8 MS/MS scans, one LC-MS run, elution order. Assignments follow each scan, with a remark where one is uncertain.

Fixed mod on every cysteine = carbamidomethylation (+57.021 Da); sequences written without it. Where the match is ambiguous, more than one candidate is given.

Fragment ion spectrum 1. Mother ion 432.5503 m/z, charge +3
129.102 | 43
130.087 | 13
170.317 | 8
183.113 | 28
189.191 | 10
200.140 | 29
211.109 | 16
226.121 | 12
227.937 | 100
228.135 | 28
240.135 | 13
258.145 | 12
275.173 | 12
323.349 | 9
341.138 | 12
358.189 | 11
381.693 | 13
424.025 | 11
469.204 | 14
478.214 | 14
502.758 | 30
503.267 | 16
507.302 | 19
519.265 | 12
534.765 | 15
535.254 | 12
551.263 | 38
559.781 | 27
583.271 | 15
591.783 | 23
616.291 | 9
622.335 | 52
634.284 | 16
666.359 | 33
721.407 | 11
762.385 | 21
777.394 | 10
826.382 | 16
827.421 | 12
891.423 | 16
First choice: LNLEKM(+15.99)M(+15.99)EQK
ID confidence: 0.90
Fragment matches:
129.102,y1-H2O
551.263,y4
502.758,y8-CH4SO(2+)
200.140,a2
228.135,b2
559.781,y9-CH4SO(2+)
591.783,y9(2+)
762.385,y6-CH4SO
211.109,b2-NH3
826.382,y6
891.423,y7-CH4SO
583.271,y9-NH3(2+)
534.765,y8(2+)
469.204,y7-H2O(2+)
478.214,y7(2+)
130.087,y1-NH3
275.173,y2
258.145,y2-NH3
341.138,y5-NH3(2+)

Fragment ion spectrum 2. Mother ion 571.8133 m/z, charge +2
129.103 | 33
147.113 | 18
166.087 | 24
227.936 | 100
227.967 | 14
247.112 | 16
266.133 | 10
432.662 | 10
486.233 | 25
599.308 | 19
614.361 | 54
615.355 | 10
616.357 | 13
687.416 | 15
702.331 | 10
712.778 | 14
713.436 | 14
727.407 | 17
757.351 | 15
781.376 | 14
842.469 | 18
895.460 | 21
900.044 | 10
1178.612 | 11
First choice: not identified

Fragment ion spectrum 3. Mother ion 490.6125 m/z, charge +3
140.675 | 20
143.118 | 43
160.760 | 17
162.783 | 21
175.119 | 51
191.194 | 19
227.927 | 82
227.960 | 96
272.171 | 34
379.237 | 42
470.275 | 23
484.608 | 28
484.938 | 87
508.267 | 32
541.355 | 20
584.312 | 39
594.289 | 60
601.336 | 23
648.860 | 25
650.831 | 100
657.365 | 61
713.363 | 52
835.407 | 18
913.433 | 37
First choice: RLEANEAELLRR
ID confidence: 0.90
Fragment matches:
484.938,parent-NH3(3+)
657.365,y11(2+)
713.363,b6
175.119,y1
379.237,y6(2+)
584.312,b5
913.433,b8
484.608,parent-H2O(3+)
648.860,y11-NH3(2+)
470.275,b4

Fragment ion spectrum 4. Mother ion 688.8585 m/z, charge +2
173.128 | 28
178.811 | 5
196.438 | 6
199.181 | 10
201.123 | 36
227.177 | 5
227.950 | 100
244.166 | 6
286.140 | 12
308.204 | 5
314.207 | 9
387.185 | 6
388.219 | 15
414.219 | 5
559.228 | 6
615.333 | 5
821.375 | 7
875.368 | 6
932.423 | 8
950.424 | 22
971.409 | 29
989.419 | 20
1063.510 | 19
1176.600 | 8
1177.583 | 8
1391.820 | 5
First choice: no peptide assigned

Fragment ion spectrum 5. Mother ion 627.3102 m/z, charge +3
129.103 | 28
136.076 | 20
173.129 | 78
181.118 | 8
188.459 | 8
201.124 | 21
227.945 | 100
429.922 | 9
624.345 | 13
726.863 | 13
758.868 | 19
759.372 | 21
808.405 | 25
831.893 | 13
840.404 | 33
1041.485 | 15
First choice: SLYSM(+15.99)IKNDTSGEYKK
ID confidence: 0.90
Fragment matches:
173.129,a2
840.404,y14(2+)
129.103,y1-H2O
808.405,y14-CH4SO(2+)
201.124,b2
759.372,y13(2+)+i
136.076,imm Y
758.868,y13(2+)
1041.485,y9
624.345,y5
831.893,y14-NH3(2+)

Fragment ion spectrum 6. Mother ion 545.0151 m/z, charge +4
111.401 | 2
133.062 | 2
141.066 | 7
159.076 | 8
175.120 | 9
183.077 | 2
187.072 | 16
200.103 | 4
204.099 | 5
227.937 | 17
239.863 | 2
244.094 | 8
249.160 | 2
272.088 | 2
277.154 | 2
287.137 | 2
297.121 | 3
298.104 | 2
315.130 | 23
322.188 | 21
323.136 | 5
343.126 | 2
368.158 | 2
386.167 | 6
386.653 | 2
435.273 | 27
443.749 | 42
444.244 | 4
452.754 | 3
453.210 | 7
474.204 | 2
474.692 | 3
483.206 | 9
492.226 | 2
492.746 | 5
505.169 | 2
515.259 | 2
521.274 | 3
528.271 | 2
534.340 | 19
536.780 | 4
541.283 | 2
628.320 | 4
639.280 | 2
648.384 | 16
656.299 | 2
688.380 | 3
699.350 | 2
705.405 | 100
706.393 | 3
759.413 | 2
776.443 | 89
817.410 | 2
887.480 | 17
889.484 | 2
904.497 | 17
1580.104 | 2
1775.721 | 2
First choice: none found
A peptide near this m/z would explain some peaks: ADQAGNVIFR/2 at m/z 545.79, with y1 175.120, b2 187.072, b3 315.130, y2 322.188, b4 386.167, y3 435.273, y4 534.340, y5 648.384, b7 656.299, y6 705.405, y7 776.443, y8 904.497

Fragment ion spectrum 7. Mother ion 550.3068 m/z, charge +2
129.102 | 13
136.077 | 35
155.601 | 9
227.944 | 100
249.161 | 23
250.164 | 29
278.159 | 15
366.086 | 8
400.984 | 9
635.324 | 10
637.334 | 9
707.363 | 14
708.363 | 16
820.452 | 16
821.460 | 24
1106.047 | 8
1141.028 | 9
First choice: unknown

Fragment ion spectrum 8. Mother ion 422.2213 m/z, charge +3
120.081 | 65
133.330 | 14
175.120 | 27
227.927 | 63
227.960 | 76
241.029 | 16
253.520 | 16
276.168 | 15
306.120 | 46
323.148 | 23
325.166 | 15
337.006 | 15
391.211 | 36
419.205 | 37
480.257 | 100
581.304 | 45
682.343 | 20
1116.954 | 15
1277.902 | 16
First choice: QGHIFTTGFTR
ID confidence: 0.95
Fragment matches:
480.257,y4
120.081,imm F
306.120,b3-NH3
581.304,y5
419.205,b4-NH3
175.120,y1
323.148,b3
682.343,y6
276.168,y2

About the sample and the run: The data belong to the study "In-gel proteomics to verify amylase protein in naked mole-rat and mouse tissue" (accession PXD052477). Species in the dataset: Mus musculus and Heterocephalus glaber. The sample: extract: in-gel tryptic digest. The peptides come from proteins digested with trypsin. Precursors were fragmented using HCD; instrument: Orbitrap Exploris 480.